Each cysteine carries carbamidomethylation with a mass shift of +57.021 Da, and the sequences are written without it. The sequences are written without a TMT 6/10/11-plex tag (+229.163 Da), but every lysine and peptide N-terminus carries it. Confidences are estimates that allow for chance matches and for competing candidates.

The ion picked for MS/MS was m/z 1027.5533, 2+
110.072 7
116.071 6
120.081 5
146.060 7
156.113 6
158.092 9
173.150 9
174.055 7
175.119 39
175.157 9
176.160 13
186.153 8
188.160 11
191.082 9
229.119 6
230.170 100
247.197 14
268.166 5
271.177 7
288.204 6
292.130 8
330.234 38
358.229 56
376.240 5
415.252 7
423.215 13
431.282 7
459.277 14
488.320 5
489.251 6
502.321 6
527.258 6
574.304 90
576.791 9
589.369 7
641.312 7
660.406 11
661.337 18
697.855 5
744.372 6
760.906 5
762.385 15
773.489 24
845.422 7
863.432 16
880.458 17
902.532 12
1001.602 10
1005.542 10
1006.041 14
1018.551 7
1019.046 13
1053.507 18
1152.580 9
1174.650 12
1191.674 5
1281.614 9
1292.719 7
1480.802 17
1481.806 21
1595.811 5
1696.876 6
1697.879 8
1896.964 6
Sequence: QTDSTTW[Trp->Kynurenin]VELATTVIR
Posterior probability: 0.90
Other contenders: none close
Molecular formula: C86[13C]4H149N22[15N]O31
Theoretical neutral mass: 2053.0894 Da
Precursor error: +1.3 ppm
Intensity explained: 73%
Cleavages seen: 14 of 15
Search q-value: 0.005
Protein match: Titin (Ttn, A2ASS6)
Organism: Mus musculus
Neutral mass: 2053.092 Da
Residues whose order the peaks leave open: T13-V14
Fragment assignments:
y1-NH3	158.09
y1	175.12
int. VE	229.12
cleaved tag	230.17
y2-NH3	271.18
y2	288.20
int. TW[Trp->Kynurenin]	292.13
a1	330.23
b1	358.23
a2	431.28
b2	459.28
y4	488.32
b3	574.30
y5	589.37
y6	660.41
b4	661.34
b5-H2O	744.37
b5	762.39
y7	773.49
b6-H2O	845.42
b6	863.43
y8	902.53
y9	1001.60
precursor-H2O 2+	1018.55
precursor-NH3 2+	1019.05
b7	1053.51
b8	1152.58
y10-NH3	1174.65
y10	1191.67
b9	1281.61
y11	1292.72
y13	1480.80
y13 M+1	1481.81
y15	1696.88
y15 M+1	1697.88

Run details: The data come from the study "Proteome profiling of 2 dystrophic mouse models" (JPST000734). The material is from Mus musculus. Sample conditions: strain: C57BL/6 background; material: tibialis anterior muscle; health: mixed: healthy and Duchenne muscular dystrophy models; time: 80 weeks of age; multiplexed genotypes: wild type, mdx, mdx52 (3 mice each); fraction: IEF fraction 33. Peptides were generated by digestion with trypsin. Setup: Q Exactive, HCD.